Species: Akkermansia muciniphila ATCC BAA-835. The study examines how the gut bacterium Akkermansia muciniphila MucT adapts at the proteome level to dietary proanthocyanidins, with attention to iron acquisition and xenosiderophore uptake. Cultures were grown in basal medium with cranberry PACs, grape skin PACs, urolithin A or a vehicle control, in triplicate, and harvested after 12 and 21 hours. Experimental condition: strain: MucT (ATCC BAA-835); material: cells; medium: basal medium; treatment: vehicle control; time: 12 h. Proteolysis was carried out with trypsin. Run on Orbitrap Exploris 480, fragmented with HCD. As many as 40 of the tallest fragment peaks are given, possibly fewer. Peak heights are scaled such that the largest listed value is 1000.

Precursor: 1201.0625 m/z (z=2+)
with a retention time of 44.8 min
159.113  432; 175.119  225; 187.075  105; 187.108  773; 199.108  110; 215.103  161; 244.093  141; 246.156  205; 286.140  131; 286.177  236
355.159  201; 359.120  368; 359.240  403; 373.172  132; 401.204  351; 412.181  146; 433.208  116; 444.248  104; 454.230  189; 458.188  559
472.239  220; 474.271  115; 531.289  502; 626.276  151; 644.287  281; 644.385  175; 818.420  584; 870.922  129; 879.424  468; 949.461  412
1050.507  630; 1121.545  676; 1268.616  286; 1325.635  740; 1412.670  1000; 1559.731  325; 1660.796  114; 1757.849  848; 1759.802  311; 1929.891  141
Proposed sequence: SVVDAGDPTFSGFATMC[Propionamide]LGDIAR (prob. 75%) / another sequence or form (prob. 25%)
Neutral mass: 2400.110 Da
Peak labels: 159.113 is a2; 175.119 is y1; 187.108 is b2; 199.108 is int. PT; 215.103 is int. VD; 244.093 is int. DAG; 246.156 is y2; 286.140 is int. VDA; 286.177 is b3; 359.120 is int. DAGD; 359.240 is y3; 401.204 is b4; 433.208 is int. PTFS; 444.248 is a5; 454.230 is b5-H2O; 472.239 is b5; 474.271 is y4; 531.289 is y5; 626.276 is b7-H2O; 644.287 is b7; 818.420 is y7; 879.424 is y16 2+; 949.461 is y8; 1050.507 is y9; 1121.545 is y10; 1268.616 is y11; 1325.635 is y12; 1412.670 is y13; 1559.731 is y14; 1660.796 is y15; 1757.849 is y16; 1929.891 is y18